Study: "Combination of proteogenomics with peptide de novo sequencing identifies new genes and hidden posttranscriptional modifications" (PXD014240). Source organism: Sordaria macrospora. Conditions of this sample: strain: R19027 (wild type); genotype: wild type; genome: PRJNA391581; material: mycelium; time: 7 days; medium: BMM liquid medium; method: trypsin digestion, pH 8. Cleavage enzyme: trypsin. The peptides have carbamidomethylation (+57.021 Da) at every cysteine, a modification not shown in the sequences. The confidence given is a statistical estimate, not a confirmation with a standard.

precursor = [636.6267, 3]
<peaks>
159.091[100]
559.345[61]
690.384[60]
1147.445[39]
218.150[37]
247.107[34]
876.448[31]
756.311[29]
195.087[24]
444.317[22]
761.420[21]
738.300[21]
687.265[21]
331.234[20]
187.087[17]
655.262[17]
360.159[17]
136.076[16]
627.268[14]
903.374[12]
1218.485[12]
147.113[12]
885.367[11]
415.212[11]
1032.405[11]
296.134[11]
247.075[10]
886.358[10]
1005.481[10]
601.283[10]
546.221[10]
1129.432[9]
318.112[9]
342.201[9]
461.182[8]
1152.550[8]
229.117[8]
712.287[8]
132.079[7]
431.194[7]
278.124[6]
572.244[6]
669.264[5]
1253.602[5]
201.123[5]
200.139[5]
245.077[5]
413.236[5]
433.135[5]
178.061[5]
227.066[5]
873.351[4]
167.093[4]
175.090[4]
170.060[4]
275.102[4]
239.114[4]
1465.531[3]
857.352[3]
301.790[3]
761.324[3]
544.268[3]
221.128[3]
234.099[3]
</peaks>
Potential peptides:
  [Glu->pyro-Glu]-EYWGHTFEDAMDLIAK | 70%
Neutral mass: 1906.858 Da
Fragment ions: 147.113 y1 | 218.150 y2 | 331.234 y3 | 444.317 y4 | 559.345 y5 | 690.384 y6 | 761.420 y7 | 876.448 y8 | 1005.481 y9 | 1152.550 y10 | 1253.602 y11 | 275.102 b2 | 461.182 b3 | 655.262 b5 | 756.311 b6 | 903.374 b7 | 1147.445 b9 | 1218.485 b10 | 200.139 y2-18 | 201.123 y2-17 | 738.300 b6-18 | 885.367 b7-18 | 1129.432 b9-18 | 247.107 a2 | 627.268 a5 | 167.093 internal GH-28 | 195.087 internal GH | 227.066 internal ED-18 | 229.117 internal DL | 239.114 internal HT | 245.077 internal ED | 247.075 internal MD | 278.124 internal GHT-18 | 296.134 internal GHT | 318.112 internal DAM | 342.201 internal DLI | 360.159 internal MDL | 413.236 internal DLIA | 431.194 internal AMDL | 433.135 internal DAMD | 136.076 Y immonium | 159.091 W immonium